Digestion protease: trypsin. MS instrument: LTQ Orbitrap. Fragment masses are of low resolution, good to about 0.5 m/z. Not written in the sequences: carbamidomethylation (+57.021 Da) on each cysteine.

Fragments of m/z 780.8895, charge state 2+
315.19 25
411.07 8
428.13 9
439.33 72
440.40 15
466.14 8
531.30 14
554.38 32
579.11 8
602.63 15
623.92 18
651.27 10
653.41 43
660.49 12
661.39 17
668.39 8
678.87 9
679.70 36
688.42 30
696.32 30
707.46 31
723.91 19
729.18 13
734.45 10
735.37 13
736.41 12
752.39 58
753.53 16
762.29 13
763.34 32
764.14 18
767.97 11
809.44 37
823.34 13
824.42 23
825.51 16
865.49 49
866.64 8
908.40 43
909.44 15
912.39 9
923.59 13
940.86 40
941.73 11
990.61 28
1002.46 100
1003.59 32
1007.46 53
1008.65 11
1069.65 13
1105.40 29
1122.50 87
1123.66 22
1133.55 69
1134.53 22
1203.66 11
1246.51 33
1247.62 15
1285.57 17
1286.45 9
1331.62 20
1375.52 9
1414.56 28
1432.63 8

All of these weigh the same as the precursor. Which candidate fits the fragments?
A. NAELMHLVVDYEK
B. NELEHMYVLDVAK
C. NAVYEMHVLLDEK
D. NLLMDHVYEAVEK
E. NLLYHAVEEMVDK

It is A, NAELMHLVVDYEK. Matches among the b and y ions: 22 for A, 4 for B, 6 for C, 5 for D and 5 for E.

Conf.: 0.99
Annotated peaks: 439.33 y3; 554.38 y4; 653.41 y5; 752.39 y6; 865.49 y7; 1002.46 y8; 1133.55 y9; 1246.51 y10; 623.92 y10^2; 1375.52 y11; 688.42 y11^2; 723.91 y12^2; 315.19 b3; 428.13 b4; 696.32 b6; 809.44 b7; 908.40 b8; 1007.46 b9; 1122.50 b10; 1285.57 b11; 1414.56 b12; 734.45 y6-18; 735.37 y6-17; 411.07 b4-17; 990.61 b9-17; 1105.40 b10-17; 531.30 a5; 440.40 y3 13C; 753.53 y6 13C; 866.64 y7 13C; 909.44 b8 13C; 1003.59 y8 13C; 1008.65 b9 13C; 1123.66 b10 13C; 1134.53 y9 13C; 1247.62 y10 13C; 1286.45 b11 13C